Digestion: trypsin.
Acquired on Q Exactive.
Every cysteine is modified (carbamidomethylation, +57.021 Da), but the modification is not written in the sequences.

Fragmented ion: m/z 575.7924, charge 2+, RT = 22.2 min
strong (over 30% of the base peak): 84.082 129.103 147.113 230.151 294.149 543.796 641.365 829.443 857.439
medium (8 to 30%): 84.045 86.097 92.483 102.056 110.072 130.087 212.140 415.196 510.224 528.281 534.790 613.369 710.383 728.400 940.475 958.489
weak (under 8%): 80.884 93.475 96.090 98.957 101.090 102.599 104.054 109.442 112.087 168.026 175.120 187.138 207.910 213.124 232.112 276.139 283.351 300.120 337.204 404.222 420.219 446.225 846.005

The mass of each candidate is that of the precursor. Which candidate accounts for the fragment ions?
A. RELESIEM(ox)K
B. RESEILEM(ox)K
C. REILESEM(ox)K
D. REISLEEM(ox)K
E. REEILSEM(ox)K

Chosen: E (REEILSEM(ox)K). Matched fragment ions of the b and y series: 5 for A, 4 for B, 6 for C, 4 for D and 8 for E.

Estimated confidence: secure
Explained peaks:
| m/z | ion |
|---|---|
| 147.113 | y1 +K |
| 294.149 | y2 +M(ox) |
| 510.224 | y4 +SE |
| 415.196 | b3 +REE |
| 528.281 | b4 +I |
| 641.365 | b5 +L |
| 728.400 | b6 +S |
| 857.439 | b7 +E |
| 129.103 | y1-H2O |
| 130.087 | y1-NH3 |
| 230.151 | y2-CH4SO |
| 276.139 | y2-H2O |
| 446.225 | y4-CH4SO |
| 710.383 | b6-H2O |
| 420.219 | b7-H2O^2+ |
| 940.475 | b8-CH4SO |
| 613.369 | a5 |
| 829.443 | a7 |
| 543.796 | precursor-CH4SO^2+ |
| 84.045 | immonium E-H2O |
| 84.082 | immonium K-NH3 |
| 86.097 | immonium L/I |
| 102.056 | immonium E |
| 104.054 | immonium M |
| 112.087 | immonium R-NH3 |